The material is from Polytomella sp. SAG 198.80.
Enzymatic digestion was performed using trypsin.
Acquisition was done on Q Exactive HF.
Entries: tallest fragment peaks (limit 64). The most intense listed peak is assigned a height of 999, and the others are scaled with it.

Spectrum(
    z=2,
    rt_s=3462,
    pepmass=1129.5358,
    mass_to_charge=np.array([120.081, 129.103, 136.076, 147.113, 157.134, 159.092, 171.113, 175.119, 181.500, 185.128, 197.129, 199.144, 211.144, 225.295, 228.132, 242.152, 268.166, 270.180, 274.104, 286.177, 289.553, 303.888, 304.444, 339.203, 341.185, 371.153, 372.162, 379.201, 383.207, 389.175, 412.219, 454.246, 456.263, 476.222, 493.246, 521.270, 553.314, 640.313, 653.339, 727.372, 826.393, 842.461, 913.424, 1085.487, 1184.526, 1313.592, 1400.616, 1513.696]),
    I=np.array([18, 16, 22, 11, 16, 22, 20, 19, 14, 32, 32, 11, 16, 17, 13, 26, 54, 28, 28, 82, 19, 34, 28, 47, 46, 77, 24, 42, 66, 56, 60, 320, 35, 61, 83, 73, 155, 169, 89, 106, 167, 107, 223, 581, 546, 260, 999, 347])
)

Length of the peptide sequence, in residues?
A total of 21 residues.

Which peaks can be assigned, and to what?
147.113 = y1 | 379.201 = y3 | 493.246 = y4 | 640.313 = y5 | 826.393 = y6 | 913.424 = y7 | 1313.592 = y11 | 1400.616 = y12 | 1513.696 = y13 | 185.128 = b2 | 286.177 = b3 | 129.103 = y1-H2O | 476.222 = y4-NH3 | 268.166 = b3-H2O | 339.203 = b4-H2O | 727.372 = b8-H2O | 157.134 = a2 | 274.104 = internal-ADS | 120.081 = Imm-F | 159.092 = Imm-W

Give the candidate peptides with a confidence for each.
ALTADSSVISEVGDSWFNTMK [very high, 99%]